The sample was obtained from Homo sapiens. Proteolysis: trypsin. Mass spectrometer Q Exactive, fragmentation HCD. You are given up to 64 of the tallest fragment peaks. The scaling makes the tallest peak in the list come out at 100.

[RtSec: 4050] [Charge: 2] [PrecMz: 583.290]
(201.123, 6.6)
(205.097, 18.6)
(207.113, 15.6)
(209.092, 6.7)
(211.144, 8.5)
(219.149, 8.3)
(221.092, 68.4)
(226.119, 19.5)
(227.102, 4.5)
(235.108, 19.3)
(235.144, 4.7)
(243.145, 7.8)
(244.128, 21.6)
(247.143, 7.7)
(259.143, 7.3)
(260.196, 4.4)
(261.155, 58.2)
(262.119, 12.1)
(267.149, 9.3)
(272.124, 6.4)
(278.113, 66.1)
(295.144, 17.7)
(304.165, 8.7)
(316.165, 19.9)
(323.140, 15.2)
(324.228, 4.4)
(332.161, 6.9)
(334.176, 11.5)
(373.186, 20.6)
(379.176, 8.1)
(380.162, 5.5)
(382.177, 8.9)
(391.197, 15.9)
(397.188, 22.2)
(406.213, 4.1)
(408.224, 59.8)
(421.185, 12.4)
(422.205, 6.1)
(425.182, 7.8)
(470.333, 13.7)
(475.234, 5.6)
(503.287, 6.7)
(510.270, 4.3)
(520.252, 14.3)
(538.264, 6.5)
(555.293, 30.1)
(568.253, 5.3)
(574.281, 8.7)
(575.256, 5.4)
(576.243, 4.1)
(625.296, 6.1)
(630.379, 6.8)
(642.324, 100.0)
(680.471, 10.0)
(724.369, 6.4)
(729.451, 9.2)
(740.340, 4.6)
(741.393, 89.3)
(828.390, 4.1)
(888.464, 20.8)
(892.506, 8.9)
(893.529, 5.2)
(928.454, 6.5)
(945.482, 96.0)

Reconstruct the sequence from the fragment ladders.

A neutral mass of 1164.565 Da follows from the precursor at m/z 583.290 with charge 2+.

y series (read from the C-terminus; start 19.018, water plus a proton):
y2 261.155: +242.137 = perhaps E + L/I, or K + N (order unknown)
y3 408.224: +147.069 = F
y4 555.293: +147.069 = F
y5 642.324: +87.031 = S
y6 741.393: +99.069 = V
y7 888.464: +147.071 = F
y8 945.482: +57.018 = G
From the last y ion to the whole peptide (MH+): 220.09 = perhaps G + Y (order unknown)

b series (read from the N-terminus; start 1.007, a proton):
b2 221.092: +220.085 = perhaps G + Y (order unknown)
b3 278.113: +57.021 = G
b4 425.182: +147.069 = F

The steps fix <220.085>GFVSFF<242.137>, where a mass stands for residues that they leave open.

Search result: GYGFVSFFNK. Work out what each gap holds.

The gap of 220.085 is GY, calculated 220.085.
The gap of 242.137 is NK, calculated 242.138.
Total: 1164.560 Da calculated, 1164.565 Da from the precursor.

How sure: 99%
Fragment ions:
y2 261.155
y3 408.224
y4 555.293
y5 642.324
y6 741.393
y7 888.464
y8 945.482
b2 221.092
b3 278.113
b4 425.182
y2-H2O 243.145
y2-NH3 244.128
y3-NH3 391.197
y4-NH3 538.264
y5-NH3 625.296
y6-NH3 724.369
y8-NH3 928.454
b7-H2O 740.340
a4 397.188
prec-H2O^2 574.281
internal-GF 205.097
internal-SF-CO 207.113
internal-FV-CO 219.149
internal-SF 235.108
internal-FV 247.143
internal-FN 262.119
internal-FF-CO 267.149
internal-FF 295.144
internal-GFV 304.165
internal-FVS-H2O 316.165
internal-FVS 334.176
internal-SFF 382.177